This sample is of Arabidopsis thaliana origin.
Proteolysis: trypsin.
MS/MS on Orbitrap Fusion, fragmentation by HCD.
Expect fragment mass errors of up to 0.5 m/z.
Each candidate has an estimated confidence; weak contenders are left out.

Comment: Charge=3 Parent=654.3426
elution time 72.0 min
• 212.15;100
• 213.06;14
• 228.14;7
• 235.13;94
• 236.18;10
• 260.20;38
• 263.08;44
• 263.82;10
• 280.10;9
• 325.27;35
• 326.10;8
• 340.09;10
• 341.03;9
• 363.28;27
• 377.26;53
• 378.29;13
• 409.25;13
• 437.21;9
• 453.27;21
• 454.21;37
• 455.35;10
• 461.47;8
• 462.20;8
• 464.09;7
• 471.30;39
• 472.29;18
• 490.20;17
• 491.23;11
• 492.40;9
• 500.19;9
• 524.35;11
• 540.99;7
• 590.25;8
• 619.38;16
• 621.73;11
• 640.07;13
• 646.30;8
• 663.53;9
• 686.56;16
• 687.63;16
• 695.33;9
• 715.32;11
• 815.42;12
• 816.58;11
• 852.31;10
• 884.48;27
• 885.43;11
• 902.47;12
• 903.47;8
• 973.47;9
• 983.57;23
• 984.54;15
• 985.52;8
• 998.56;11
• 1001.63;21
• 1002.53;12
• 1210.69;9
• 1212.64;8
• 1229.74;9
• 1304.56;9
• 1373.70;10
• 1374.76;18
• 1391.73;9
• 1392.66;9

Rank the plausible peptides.
1) DFNLPQHPLIESVPNLQ 0.99

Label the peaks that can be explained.
- y2, 260.20
- y4, 471.30
- y12, 1374.76
- b2, 263.08
- b3, 377.26
- b4, 490.20
- b6, 715.32
- b7, 852.31
- b11, 1304.56
- b12, 1391.73
- y4-H2O, 453.27
- y4-NH3, 454.21
- b12-H2O, 1373.70
- a2, 235.13
- a4, 462.20
- b3 isotope, 378.29
- y4-NH3 isotope, 455.35
- b12 isotope, 1392.66

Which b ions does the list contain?
b2, b3, b4, b6, b7, b11 and b12.

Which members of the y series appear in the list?
y2, y4 and y12.

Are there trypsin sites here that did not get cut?
None present.